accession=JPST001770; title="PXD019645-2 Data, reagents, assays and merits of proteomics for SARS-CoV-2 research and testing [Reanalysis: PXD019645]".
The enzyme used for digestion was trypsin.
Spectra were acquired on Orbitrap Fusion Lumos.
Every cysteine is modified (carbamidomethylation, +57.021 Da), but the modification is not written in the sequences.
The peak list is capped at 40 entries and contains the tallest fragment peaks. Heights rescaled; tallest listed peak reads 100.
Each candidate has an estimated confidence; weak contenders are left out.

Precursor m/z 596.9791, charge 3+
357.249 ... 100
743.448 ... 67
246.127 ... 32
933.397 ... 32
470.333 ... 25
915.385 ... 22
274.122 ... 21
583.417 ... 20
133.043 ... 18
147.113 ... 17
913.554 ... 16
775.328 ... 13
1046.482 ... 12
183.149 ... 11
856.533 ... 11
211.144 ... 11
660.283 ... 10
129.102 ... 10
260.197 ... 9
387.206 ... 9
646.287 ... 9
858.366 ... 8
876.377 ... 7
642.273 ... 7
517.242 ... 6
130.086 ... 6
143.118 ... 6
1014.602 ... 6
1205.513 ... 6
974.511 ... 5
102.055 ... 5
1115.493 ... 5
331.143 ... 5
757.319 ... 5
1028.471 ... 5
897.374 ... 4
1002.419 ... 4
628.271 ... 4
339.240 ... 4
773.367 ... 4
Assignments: y_1 at 147.113 | y_2 at 260.197 | y_3 at 357.249 | y_4 at 470.333 | y_5 at 583.417 | y_6 at 743.448 | y_7 at 856.533 | y_8 at 913.554 | y_9 at 1014.602 | b_2 at 274.122 | b_4 at 517.242 | b_5 at 646.287 | b_6 at 775.328 | b_7 at 876.377 | b_8 at 933.397 | b_9 at 1046.482 | y_1-H2O at 129.102 | y_1-NH3 at 130.086 | y_3-H2O at 339.240 | b_5-H2O at 628.271 | b_6-H2O at 757.319 | b_7-H2O at 858.366 | b_8-H2O at 915.385 | b_9-H2O at 1028.471 | a_1 at 133.043 | a_2 at 246.127 | int(LP-CO) at 183.149 | int(LP) at 211.144 | int(GLC) at 331.143 | int(LCL) at 387.206 | imm E at 102.055
Likeliest peptide: CIKDEETGLCLLPLK (secure)
Chemical formula: C77H133N19O25S2; Precursor error: -0.4 ppm; Explained intensity: 91%; Backbone bonds with an ion: 12 of 14; Observed mass: 1787.915 Da